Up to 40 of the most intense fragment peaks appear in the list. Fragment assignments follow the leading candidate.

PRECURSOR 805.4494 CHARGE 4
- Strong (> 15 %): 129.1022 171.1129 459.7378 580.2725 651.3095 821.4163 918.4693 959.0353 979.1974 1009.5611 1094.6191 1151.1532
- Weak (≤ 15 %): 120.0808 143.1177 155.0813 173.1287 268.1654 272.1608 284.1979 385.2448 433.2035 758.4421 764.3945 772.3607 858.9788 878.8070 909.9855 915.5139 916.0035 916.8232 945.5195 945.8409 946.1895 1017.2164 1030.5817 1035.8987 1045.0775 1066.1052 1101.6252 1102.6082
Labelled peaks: y4 at 433.20, y5 at 580.27, y6 at 651.31, y7 at 764.39, y8 at 821.42, y9 at 918.47, y9^2+ at 459.74, y24^3+ at 878.81, y26^3+ at 945.52, y27^3+ at 979.20, y29^3+ at 1035.90, b2 at 171.11, b3 at 284.20, b4 at 385.24, b18^2+ at 1030.58, b19^2+ at 1066.11, b20^2+ at 1101.63, b21^2+ at 1151.15, y1-H2O at 129.10, a2 at 143.12, int PG at 155.08, int AVP at 268.17, int GLT at 272.16, F immonium at 120.08
Candidate peptides:
#1 LGLTSLNLCDKLLERYKVAAVPGIAFGNDK, probability 0.99
Calculated mass: 3217.7533 Da
Matched intensity: 76%
Bonds covered: 14 of 29
Protein's organism: Akkermansia muciniphila
Neutral mass: 3217.768 Da

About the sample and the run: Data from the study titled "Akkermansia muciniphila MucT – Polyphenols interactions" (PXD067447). Sample from Akkermansia muciniphila ATCC BAA-835. Sample conditions: strain: MucT (ATCC BAA-835); material: cells; medium: basal medium; treatment: vehicle control; time: 12 h. Proteolysis was carried out with trypsin. Data were collected with HCD fragmentation on Orbitrap Exploris 480.